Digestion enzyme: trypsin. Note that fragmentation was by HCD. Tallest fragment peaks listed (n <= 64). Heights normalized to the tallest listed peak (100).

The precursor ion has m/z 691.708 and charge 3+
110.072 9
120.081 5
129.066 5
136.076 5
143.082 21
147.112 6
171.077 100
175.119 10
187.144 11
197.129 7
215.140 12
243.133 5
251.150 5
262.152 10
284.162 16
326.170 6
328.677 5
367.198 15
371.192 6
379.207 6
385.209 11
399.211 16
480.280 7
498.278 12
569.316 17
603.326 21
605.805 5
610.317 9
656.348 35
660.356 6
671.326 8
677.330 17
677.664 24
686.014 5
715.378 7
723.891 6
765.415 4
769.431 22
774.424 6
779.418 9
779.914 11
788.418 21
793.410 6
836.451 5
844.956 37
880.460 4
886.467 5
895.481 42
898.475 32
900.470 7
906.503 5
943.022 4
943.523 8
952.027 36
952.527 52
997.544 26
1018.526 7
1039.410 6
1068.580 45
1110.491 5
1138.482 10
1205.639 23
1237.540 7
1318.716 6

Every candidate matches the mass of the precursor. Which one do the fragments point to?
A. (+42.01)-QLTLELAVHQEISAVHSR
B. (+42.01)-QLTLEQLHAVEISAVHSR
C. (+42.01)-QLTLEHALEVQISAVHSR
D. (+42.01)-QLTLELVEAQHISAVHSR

B, (+42.01)-QLTLEQLHAVEISAVHSR. Ion types: b and y; matched: 18 for A, 22 for B, 17 for C and 17 for D.

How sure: 0.99
Identified fragments:
- 175.119: y1
- 262.152: y2
- 399.211: y3
- 498.278: y4
- 569.316: y5
- 656.348: y6
- 328.677: y6++
- 769.431: y7
- 898.475: y8
- 997.544: y9
- 1068.580: y10
- 1205.639: y11
- 603.326: y11++
- 1318.716: y12
- 723.891: y13++
- 844.956: y15++
- 895.481: y16++
- 952.027: y17++
- 171.077: b1
- 284.162: b2
- 385.209: b3
- 788.418: b14++
- 880.460: y8-H2O
- 715.378: y13-NH3++
- 836.451: y15-NH3++
- 886.467: y16-H2O++
- 943.022: y17-H2O++
- 367.198: b3-H2O
- 480.280: b4-H2O
- 610.317: b5-NH3
- 779.418: b14-H2O++
- 779.914: b14-NH3++
- 143.082: a1
- 187.144: int LT-CO
- 197.129: int LT-H2O
- 215.140: int LT
- 243.133: int LE
- 251.150: int LH
- 371.192: int LEQ
- 379.207: int QLH
- 110.072: immonium H
- 943.523: y17-H2O++ M+1
- 952.527: y17++ M+1